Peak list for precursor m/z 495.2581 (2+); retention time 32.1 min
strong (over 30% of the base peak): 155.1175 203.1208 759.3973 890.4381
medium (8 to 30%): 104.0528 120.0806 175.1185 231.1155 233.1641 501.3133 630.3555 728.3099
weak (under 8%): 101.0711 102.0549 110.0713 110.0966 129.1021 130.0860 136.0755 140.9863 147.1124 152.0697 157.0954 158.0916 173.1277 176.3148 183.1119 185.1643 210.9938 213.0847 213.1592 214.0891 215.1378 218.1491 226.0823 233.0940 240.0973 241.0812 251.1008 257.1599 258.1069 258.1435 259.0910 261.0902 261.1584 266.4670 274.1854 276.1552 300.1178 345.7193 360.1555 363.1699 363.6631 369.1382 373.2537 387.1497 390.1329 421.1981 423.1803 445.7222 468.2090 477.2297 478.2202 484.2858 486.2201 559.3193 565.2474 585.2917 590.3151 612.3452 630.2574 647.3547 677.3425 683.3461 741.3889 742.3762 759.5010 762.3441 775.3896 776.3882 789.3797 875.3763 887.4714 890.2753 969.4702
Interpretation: VMEEQVVR
Estimated confidence: 99%
Modifications: none
Elemental formula: C41H72N12O14S
Calculated mass: 988.5012 Da
Error: +0.5 ppm
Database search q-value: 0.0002
From protein: Thioredoxin domain-containing protein (AXG93_4874s1090, A0A176WHW9)
Position in protein: 10-17
Precursor neutral mass: 988.502 Da
Residues whose order the peaks leave open: none
Annotated peaks:
101.0711 immonium Q
102.0549 immonium E
104.0528 immonium M
158.0916 y1-NH3
175.1185 y1
203.1208 a2
231.1155 b2
233.0940 internal ME-CO
240.0973 internal EQ-H2O
241.0812 internal EE-H2O
257.1599 y2-NH3
258.1069 internal EQ
259.0910 internal EE
261.0902 internal ME
274.1854 y2
360.1555 b3
369.1382 internal EEQ-H2O
373.2537 y3
387.1497 internal EEQ
390.1329 internal MEE
445.7222 y7²⁺
484.2858 y4-NH3
486.2201 internal EEQV
501.3133 y4
612.3452 y5-H2O
630.3555 y5
741.3889 y6-H2O
742.3762 y6-NH3
759.3973 y6
890.4381 y7

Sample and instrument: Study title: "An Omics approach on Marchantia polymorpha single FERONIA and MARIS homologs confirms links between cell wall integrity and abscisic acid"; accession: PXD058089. Organism: Marchantia polymorpha. The sample: run type: fraction series; material: thallus with rhizoids; pooled conditions: Tak-1, Tak-2, Mpfer-1, Mpmri-1; extract: strong cation exchange fractionation; fraction: SCX fraction 5. Protease: trypsin. Data were collected with HCD fragmentation on Q Exactive Plus.